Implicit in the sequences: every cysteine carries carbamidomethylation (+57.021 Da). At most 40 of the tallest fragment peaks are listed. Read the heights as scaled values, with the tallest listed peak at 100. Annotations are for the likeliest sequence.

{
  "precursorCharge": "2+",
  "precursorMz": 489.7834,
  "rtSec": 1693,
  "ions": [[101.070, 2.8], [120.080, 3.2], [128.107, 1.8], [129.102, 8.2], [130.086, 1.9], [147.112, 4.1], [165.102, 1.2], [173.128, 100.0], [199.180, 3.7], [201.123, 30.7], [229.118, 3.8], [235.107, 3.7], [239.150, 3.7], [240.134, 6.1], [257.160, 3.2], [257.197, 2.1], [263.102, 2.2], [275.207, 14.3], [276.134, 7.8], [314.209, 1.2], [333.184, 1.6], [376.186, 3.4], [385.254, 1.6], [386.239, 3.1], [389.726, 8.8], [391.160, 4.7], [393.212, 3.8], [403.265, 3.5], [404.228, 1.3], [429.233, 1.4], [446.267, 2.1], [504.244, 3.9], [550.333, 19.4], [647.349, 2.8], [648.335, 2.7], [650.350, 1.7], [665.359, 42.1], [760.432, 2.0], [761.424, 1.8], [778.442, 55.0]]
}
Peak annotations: 173.128 -> a2 | 778.442 -> y6 | 665.359 -> y5 | 201.123 -> b2 | 550.333 -> y4 | 275.207 -> y2 | 389.726 -> y6++ | 129.102 -> y1-H2O | 276.134 -> int(FQ) | 391.160 -> int(DFQ) | 147.112 -> y1 | 504.244 -> int(IDFQ) | 229.118 -> int(ID) | 235.107 -> int(DF-CO) | 403.265 -> y3 | 376.186 -> int(IDF) | 120.080 -> imm(F) | 257.160 -> int(QK) | 386.239 -> y3-NH3 | 101.070 -> imm(Q) | 647.349 -> y5-H2O | 648.335 -> y5-NH3 | 263.102 -> int(DF) | 446.267 -> y7++ | 257.197 -> y2-H2O | 760.432 -> y6-H2O | 130.086 -> y1-NH3 | 761.424 -> y6-NH3 | 385.254 -> y3-H2O | 333.184 -> y5++ | 429.233 -> b4 | 404.228 -> int(FQK) | 314.209 -> b3
Sequence: SLIDFQKK, 0.99
Mods: none | Elemental formula: C45H75N11O13 | Calculated monoisotopic mass: 977.5546 Da | Intensity explained: 94% | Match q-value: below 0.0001 | Protein's organism: Flavobacterium johnsoniae | Precursor neutral mass: 977.552 Da

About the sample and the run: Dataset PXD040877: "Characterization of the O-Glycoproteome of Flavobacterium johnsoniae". Organism of origin: Flavobacterium johnsoniae UW101. Sample details: strain: UW101; extract: SDS-PAGE gel bands, trypsin digest. Proteins were cut into peptides with trypsin. Instrument: Orbitrap Fusion Lumos.